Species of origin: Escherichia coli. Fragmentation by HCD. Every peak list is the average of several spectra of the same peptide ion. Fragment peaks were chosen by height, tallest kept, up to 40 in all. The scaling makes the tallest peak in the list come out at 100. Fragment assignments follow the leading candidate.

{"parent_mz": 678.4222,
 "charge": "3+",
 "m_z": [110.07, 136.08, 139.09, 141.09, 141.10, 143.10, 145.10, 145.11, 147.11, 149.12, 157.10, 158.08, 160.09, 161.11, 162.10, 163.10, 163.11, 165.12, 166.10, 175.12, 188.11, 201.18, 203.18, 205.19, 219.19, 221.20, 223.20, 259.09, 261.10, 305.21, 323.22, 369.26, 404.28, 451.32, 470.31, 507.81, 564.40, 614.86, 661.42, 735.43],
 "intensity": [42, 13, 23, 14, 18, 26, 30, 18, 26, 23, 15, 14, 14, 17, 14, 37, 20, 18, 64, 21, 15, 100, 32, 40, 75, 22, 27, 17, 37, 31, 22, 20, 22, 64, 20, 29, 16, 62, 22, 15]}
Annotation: 451.32 is y1 +K[iTRAQ8plex]; 564.40 is y2 +I; 369.26 is b1(2+) +[iTRAQ8plex]-K[iTRAQ8plex]; 507.81 is b3(2+) +YN; 614.86 is b5(2+) +VD; 735.43 is b7(2+) +IQ; 136.08 is Y immonium; 305.21 is intact tag
Sequence: [iTRAQ8plex]-K[iTRAQ8plex]YNVDIQIK[iTRAQ8plex] (confidence 99%)
PTMs: an iTRAQ 8-plex tag on the N-terminus, an iTRAQ 8-plex tag on K1 and an iTRAQ 8-plex tag on K9; Elemental formula: C72[13C]21H157N22[15N]3O24; Calculated monoisotopic mass: 2032.2449 Da; Share of listed intensity explained: 22%; Protein: Inhibitor of g-type lysozyme (pliG, P76002); Residues: 125-133; Organism: Escherichia coli; Residues whose order the peaks leave open: Y2-N3, V4-D5, I6-Q7